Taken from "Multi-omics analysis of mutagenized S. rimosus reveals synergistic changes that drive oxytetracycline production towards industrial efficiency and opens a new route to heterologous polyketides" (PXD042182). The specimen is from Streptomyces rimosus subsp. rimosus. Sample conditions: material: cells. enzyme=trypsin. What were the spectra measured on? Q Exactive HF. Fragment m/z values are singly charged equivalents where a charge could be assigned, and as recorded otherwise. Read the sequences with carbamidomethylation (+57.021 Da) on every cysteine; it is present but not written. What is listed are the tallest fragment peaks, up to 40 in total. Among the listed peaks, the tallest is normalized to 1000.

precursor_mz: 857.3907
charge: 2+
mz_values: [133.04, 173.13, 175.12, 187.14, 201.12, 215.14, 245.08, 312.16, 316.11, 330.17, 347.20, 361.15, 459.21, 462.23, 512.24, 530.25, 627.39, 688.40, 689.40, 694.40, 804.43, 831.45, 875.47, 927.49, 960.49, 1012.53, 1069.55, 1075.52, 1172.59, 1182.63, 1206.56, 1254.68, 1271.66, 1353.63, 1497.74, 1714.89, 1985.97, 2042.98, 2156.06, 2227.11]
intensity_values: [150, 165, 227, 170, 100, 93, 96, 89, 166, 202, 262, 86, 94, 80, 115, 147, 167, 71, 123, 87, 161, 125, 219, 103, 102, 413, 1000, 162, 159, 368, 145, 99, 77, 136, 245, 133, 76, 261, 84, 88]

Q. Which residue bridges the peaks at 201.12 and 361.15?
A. The gap equals 160.03 and corresponds to cysteine (C) with carbamidomethylation, which has a residue mass of 160.03.

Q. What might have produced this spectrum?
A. SLCFMDEHTLYAAR
Match probability: 0.99

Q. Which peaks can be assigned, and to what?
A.
| m/z | ion |
|---|---|
| 175.12 | y(1) |
| 694.40 | y(6) |
| 831.45 | y(7) |
| 960.49 | y(8) |
| 1075.52 | y(9) |
| 1206.56 | y(10) |
| 1353.63 | y(11) |
| 201.12 | b(2) |
| 361.15 | b(3) |
| 173.13 | a(2) |
| 133.04 | imm. C(cam) |